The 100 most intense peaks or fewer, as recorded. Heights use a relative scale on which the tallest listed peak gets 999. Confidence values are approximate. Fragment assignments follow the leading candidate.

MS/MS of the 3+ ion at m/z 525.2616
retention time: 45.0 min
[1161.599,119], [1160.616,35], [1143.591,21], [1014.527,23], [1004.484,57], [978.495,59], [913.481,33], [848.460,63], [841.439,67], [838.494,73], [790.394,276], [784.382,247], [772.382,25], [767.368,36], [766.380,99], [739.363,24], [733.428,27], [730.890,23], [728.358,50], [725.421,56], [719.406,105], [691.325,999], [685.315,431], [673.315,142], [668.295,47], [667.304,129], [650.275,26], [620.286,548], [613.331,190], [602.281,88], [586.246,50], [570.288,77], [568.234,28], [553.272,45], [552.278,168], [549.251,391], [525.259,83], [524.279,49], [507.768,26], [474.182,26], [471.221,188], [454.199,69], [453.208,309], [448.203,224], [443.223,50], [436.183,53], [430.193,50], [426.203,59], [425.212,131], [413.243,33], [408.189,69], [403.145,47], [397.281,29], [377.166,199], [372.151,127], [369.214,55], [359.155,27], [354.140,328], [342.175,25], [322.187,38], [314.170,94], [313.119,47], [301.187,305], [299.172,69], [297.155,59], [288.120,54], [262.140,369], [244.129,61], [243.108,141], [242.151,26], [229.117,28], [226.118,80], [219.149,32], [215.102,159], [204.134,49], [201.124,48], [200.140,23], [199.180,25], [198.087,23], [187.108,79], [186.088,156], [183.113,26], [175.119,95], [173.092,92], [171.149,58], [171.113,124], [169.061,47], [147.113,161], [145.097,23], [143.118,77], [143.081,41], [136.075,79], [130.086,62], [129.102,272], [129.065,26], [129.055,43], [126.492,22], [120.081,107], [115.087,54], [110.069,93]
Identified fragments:
- 147.113: y1+ +K
- 262.140: y2+ +D
- 377.166: y3+ +D
- 448.203: y4+ +A
- 549.251: y5+ +T
- 620.286: y6+ +A
- 691.325: y7+ +A
- 790.394: y8+ +V
- 1004.484: y10+ +DV
- 552.278: y11++ +V
- 372.151: b4+
- 471.221: b5+ +V
- 570.288: b6+ +V
- 685.315: b7+ +D
- 784.382: b8+ +V
- 129.102: y1-H2O+
- 130.086: y1-NH3+
- 244.129: y2-H2O+
- 359.155: y3-H2O+
- 430.193: y4-H2O+
- 602.281: y6-H2O+
- 673.315: y7-H2O+
- 772.382: y8-H2O+
- 169.061: b2-H2O+
- 354.140: b4-H2O+
- 453.208: b5-H2O+
- 667.304: b7-H2O+
- 766.380: b8-H2O+
- 443.223: a5+
- 525.259: parent+++
- 115.087: int(AA-CO)
- 143.081: int(AA)
- 145.097: int(AT-CO)
- 173.092: int(AT)
- 186.088: int(GQ)
- 187.108: int(VD-CO)
- 215.102: int(VD)
- 242.151: int(VAA)
- 243.108: int(GGQ)
- 288.120: int(TAD)
- 314.170: int(VVD)
- 342.175: int(GGQV)
- 403.145: int(TADD)
ID: EGGQVVDVVAATADDK
P(correct): 0.99
Mods: none
Elemental formula: C65H108N18O27
Explained intensity: 68%
Bonds covered: 12 of 15
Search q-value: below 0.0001
From protein: DUF7136 domain-containing protein (SMACR_09585, A0A8S8ZF28)
Residues: 158-173
Protein's organism: Sordaria macrospora
Precursor neutral mass: 1572.763 Da
Likely also present: LGQIALHIDPSQPGK [z=3] - b2+ 171.113, y2+ 204.134, b3+ 299.172, y3+ 301.187, y6+ 613.331, y7+ 728.358, y8+ 841.439, y9+ 978.495

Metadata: This sample is of Sordaria macrospora origin. Recorded for this sample: strain: R19027 (wild type); genotype: wild type; genome: PRJNA391581; material: mycelium; time: 7 days; medium: BMM liquid medium; method: trypsin digestion, pH 8. Peptides were produced with trypsin as the protease.